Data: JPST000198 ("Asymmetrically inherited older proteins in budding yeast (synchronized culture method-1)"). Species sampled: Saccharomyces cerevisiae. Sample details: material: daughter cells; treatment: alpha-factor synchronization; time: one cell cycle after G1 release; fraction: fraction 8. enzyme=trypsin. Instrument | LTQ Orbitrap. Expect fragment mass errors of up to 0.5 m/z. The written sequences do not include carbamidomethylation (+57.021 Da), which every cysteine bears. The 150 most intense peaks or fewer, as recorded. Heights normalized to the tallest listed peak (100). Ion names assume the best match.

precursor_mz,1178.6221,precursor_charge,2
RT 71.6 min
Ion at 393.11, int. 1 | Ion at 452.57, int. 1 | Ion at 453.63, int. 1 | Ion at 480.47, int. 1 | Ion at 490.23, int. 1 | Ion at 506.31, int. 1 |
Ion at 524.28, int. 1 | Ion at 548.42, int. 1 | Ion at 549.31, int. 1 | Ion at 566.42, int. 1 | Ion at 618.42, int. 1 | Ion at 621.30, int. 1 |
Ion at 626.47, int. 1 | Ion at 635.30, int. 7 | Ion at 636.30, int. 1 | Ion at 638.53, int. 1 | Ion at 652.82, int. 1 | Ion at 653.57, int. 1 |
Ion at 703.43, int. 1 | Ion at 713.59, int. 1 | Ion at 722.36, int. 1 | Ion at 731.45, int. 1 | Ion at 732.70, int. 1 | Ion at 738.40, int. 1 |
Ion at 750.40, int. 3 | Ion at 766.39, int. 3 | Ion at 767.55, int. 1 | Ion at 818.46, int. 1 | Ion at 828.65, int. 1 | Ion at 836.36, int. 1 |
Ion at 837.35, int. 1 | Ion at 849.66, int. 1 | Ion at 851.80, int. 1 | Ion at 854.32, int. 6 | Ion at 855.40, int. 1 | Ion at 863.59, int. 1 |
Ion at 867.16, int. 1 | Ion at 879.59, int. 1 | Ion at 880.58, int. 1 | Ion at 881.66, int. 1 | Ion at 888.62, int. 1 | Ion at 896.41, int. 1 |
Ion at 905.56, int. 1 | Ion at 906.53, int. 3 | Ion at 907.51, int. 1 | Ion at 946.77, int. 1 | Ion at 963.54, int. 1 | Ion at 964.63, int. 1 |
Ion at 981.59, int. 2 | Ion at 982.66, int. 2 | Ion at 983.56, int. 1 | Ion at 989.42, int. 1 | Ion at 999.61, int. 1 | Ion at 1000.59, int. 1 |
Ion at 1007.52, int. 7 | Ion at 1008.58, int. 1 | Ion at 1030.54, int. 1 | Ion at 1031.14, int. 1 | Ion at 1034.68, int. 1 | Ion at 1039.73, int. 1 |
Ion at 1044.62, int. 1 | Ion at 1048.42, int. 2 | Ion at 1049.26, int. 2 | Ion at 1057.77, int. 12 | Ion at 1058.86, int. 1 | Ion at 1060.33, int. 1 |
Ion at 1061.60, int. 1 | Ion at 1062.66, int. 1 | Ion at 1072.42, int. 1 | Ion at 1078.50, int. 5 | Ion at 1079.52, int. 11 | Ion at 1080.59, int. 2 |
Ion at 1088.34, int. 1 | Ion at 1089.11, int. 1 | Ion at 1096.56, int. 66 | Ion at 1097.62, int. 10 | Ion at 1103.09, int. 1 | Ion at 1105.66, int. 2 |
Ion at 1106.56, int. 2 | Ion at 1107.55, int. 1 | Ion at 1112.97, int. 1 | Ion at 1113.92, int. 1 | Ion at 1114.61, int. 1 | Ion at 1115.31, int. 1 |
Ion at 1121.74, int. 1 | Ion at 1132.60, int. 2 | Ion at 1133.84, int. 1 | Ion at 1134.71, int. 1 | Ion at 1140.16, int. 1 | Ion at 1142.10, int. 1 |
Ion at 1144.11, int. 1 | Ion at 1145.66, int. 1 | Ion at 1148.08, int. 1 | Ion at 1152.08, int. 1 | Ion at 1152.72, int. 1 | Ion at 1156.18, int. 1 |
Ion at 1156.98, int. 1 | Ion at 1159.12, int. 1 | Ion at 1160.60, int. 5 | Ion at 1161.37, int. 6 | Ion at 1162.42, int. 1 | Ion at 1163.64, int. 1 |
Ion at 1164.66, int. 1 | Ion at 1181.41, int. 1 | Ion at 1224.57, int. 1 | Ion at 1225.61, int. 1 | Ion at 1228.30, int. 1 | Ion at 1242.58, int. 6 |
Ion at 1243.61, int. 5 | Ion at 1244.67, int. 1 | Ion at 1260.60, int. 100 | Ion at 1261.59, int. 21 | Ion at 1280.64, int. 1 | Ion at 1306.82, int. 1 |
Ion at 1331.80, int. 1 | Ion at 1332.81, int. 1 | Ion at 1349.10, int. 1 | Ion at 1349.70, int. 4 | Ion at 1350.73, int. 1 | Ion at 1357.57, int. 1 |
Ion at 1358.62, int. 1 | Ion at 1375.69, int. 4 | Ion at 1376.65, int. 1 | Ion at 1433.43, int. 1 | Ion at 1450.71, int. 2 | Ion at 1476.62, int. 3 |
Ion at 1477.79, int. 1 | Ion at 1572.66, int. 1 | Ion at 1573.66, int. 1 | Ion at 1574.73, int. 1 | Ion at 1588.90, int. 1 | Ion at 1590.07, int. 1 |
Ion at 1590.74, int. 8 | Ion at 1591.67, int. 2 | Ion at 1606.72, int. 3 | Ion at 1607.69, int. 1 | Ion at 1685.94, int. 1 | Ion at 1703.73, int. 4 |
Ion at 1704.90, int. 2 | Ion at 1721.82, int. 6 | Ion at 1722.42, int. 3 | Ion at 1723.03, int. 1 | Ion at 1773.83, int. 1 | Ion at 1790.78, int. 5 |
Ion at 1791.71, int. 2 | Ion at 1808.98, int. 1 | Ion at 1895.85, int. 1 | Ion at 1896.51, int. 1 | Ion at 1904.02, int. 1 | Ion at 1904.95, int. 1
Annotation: y(7) 750.40 | y(9) 906.53 | y(10) 1007.52 | y(13) 1260.60 | y(14) 1375.69 | y(15) 1476.62 | y(16) 1590.74 | y(21)^2+ 1057.77 | b(7) 766.39 | b(9) 981.59 | b(10) 1096.56 | b(13) 1349.70 | b(16) 1606.72 | b(17) 1721.82 | y(13)-18 1242.58 | b(10)-18 1078.50 | b(10)-17 1079.52 | b(7) isotope 767.55 | y(9) isotope 907.51 | b(9) isotope 982.66 | y(10) isotope 1008.58 | b(10)-17 isotope 1080.59 | b(10) isotope 1097.62 | y(13) isotope 1261.59 | b(13) isotope 1350.73 | y(14) isotope 1376.65 | y(15) isotope 1477.79 | y(16) isotope 1591.67 | b(16) isotope 1607.69
Leading candidate: NKPLLSINTDPGVTGVDSSSLNK [confident, 99%]
Modified residues: none; Chemical formula: C100H170N28O37; Calculated mass: 2355.2282 Da; Precursor error: +0.6 ppm; Backbone bonds with an ion: 9 of 22; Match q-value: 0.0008; Protein: Regulator of calcineurin 2 (RCN2, Q12044); Location: 124-146; Species: Saccharomyces cerevisiae; Order taken from the database: N1-K2, P3-I7, P11-V13, G15-V16, S18-K23